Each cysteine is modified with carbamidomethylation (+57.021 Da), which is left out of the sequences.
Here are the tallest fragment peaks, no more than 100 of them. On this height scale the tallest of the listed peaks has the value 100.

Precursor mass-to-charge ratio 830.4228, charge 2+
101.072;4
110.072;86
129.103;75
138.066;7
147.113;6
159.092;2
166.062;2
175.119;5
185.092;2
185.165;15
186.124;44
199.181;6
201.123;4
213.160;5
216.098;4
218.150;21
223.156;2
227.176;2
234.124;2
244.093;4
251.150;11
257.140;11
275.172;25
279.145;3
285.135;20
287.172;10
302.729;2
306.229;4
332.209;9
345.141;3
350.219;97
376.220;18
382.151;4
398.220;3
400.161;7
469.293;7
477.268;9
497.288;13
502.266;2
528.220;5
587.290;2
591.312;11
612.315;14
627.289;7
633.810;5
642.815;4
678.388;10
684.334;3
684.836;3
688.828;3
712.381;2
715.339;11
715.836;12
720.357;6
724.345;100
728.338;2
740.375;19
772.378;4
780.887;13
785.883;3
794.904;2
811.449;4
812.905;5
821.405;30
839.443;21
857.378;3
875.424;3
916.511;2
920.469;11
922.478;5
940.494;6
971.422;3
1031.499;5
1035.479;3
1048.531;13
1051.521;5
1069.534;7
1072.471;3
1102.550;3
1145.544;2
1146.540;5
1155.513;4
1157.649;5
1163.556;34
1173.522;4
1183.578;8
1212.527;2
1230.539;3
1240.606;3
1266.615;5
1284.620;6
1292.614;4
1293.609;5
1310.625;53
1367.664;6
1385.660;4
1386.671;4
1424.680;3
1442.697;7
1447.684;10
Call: VLHFDQVTENTTGKA
How sure: 99%
Could also be: none
Modifications: none | Mass error: +2.8 ppm | Protein match: Serpin B3 (SERPINB3, P29508) | Position in protein: 56-70 | Taxon: Homo sapiens | Observed mass: 1658.831 Da | Order not fixed by the main ion series: K14-A15
Annotation:
y_2	218.150
y_3	275.172
y_4	376.220
y_5	477.268
y_6	591.312
y_7	720.357
y_8	821.405
y_9	920.469
y_10	1048.531
y_11	1163.556
y_12	1310.625
y_13	1447.684
y_13++	724.345
y_14++	780.887
b_2	213.160
b_3	350.219
b_4	497.288
b_5	612.315
b_6	740.375
b_7	839.443
b_8	940.494
b_9	1069.534
b_10	1183.578
b_11	1284.620
b_11++	642.815
b_12	1385.660
b_13	1442.697
y_2-NH3	201.123
y_10-NH3	1031.499
y_11-H2O	1145.544
y_11-NH3	1146.540
y_12-H2O	1292.614
y_12-NH3	1293.609
y_13-H2O++	715.339
y_13-NH3++	715.836
y_14-NH3++	772.378
b_3-H2O	332.209
b_8-H2O	922.478
b_9-H2O	1051.521
b_11-H2O	1266.615
b_11-H2O++	633.810
b_12-H2O	1367.664
b_12-H2O++	684.334
b_13-H2O	1424.680
a_2	185.165
a_4	469.293
a_6	712.381
a_7	811.449
int. GK	186.124
int. NT	216.098
int. LH-CO	223.156
int. DQ	244.093
int. LH	251.150
int. HF-CO	257.140
int. HF	285.135
int. TGK	287.172
int. TEN	345.141
int. LHF	398.220
int. HFD	400.161
int. HFDQ	528.220
Q immonium	101.072
H immonium	110.072
b_12-H2O++ isotope	684.836
b_12 isotope	1386.671

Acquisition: The origin of the sample is Homo sapiens. Fragmentation | HCD.